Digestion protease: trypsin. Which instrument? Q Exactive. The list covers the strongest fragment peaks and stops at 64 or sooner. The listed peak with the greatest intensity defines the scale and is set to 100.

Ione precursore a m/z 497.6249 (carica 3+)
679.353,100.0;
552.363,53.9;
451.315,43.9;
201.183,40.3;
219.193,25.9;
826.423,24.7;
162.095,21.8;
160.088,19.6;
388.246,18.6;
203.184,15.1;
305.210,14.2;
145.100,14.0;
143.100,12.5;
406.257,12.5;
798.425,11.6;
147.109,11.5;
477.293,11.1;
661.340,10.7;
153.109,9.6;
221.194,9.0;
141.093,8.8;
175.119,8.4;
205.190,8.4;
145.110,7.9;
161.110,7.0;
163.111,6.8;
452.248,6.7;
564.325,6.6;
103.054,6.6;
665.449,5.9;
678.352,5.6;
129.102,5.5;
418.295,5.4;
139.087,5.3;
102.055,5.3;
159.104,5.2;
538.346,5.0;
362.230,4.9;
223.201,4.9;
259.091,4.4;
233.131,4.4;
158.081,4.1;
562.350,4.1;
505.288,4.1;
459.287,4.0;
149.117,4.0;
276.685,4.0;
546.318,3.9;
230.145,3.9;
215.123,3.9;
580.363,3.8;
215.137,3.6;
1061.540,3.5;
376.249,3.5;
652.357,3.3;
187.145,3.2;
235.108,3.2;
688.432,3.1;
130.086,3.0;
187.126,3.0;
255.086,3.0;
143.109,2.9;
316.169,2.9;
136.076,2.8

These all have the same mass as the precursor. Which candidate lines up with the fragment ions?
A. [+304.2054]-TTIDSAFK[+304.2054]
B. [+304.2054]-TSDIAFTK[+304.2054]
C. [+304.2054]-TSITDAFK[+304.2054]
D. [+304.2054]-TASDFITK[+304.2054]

The answer is D. The b and y ion matches total 2 for A, 4 for B, 2 for C and 9 for D.

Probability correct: 99%
Interpreted peaks:
187.145  internal-IT-CO
215.137  internal-IT
276.685  y2++
305.210  intact tag
406.257  b1
451.315  y1
459.287  b2-H2O
477.293  b2
546.318  b3-H2O
552.363  y2
564.325  b3
661.340  b4-H2O
665.449  y3
679.353  b4
798.425  a5
826.423  b5